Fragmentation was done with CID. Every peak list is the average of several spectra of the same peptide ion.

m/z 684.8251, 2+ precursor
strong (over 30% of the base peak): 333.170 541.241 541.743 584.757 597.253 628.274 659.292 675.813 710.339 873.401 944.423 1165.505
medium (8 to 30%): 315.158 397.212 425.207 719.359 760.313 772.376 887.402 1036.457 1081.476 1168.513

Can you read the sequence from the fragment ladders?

A neutral mass of 1367.636 Da follows from the precursor at m/z 684.8251 with charge 2+.

Series: y; read from: C-terminus; start: water plus a proton (19.018):
y? 333.170: +314.152 = a gap that fits Q + W (order open)
y? 659.292: +326.122 = tentatively Y + Y
y? 772.376: +113.084 = L/I
y? 887.402: +115.026 = D
y? 944.423: +57.021 = G
y? 1081.476: +137.053 = H
y? 1168.513: +87.037 = S
Spacing between the final y ion and MH+: 200.13 = a gap that fits L/I + S, or T + V (order open)

Take a proton (1.007) as the start and read the b series from the N-terminus:
b? 425.207: +424.200 = a gap of unknown composition
b? 597.253: +172.046 = a gap that fits D + G (order open)
b? 710.339: +113.086 = L/I
b? 873.401: +163.062 = Y
b? 1036.457: +163.056 = Y
b? 1165.505: +129.048 = E
Whole peptide (MH+, less water) minus the last b ion: 185.13 = a gap that fits G + K (order open)

These steps get as far as [gap 200.13]SHGDLYYE[gap 185.13], leaving the gaps open. Read L as L or I.

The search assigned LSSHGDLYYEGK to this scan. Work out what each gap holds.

LS weighs 200.116, for the gap of 200.13.
GK weighs 185.116, for the gap of 185.13.
The peptide's calculated mass is 1367.636 Da.

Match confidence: firm
Matched peaks:
prec-H2O++: 675.81
y(11)++: 628.27
y(8): 944.42
y(10)++: 584.76
y(9)++ M+1: 541.74
y(9)++: 541.24
b(8): 873.40
y(3): 333.17
b(6): 597.25
b(10): 1165.51
b(7): 710.34
y(5): 659.29
b(9): 1036.46
y(7): 887.40
y(6): 772.38
b(4): 425.21
a(4): 397.21
y(10): 1168.51
y(3)-H2O: 315.16
y(9): 1081.48